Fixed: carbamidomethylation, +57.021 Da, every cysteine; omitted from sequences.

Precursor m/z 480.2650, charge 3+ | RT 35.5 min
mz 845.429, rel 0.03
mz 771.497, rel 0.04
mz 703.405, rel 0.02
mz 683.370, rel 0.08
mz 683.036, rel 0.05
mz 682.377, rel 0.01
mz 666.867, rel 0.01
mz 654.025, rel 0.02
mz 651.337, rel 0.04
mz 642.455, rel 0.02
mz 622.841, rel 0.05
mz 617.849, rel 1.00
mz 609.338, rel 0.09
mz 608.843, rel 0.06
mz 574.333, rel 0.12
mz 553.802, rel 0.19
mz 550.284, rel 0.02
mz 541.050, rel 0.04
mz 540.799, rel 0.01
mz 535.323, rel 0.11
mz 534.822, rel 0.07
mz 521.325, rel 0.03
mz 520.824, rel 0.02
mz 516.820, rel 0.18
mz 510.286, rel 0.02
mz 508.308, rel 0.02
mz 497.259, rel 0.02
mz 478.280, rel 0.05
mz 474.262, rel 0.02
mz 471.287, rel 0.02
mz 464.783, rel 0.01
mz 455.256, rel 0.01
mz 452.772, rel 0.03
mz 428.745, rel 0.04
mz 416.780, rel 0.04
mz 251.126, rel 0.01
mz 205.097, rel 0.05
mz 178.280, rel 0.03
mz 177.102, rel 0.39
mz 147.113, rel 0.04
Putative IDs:
1) GFSDAEIRRFIK 90%
Elemental formula: C65H103N19O18 | Theoretical neutral mass: 1437.7728 Da | Precursor mass error: +0.2 ppm | Matched intensity: 65% | Backbone bonds with an ion: 5 of 11 | Order not shown by the fragments: G1-F2, A5-E6, I7-I11
Annotated peaks: 147.113 -> y(1); 177.102 -> a(2); 205.097 -> b(2); 416.780 -> y(6) 2+; 474.262 -> precursor-H2O 3+; 508.308 -> y(8)-NH3 2+; 516.820 -> y(8) 2+; 574.333 -> y(9) 2+; 608.843 -> y(10)-H2O 2+; 609.338 -> y(10)-NH3 2+; 617.849 -> y(10) 2+; 682.377 -> y(11)-H2O 2+

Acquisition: The study covers Homo sapiens and Mus musculus. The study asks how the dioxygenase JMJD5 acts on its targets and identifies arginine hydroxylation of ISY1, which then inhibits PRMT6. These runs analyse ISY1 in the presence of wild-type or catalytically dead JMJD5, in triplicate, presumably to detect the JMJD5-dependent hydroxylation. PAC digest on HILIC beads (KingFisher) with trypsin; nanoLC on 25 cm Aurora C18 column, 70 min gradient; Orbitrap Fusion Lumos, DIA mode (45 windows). The sample: genotype: JMJD5 catalytically dead mutant. Digestion enzyme: trypsin. How were the spectra acquired? On Orbitrap Fusion Lumos, using HCD.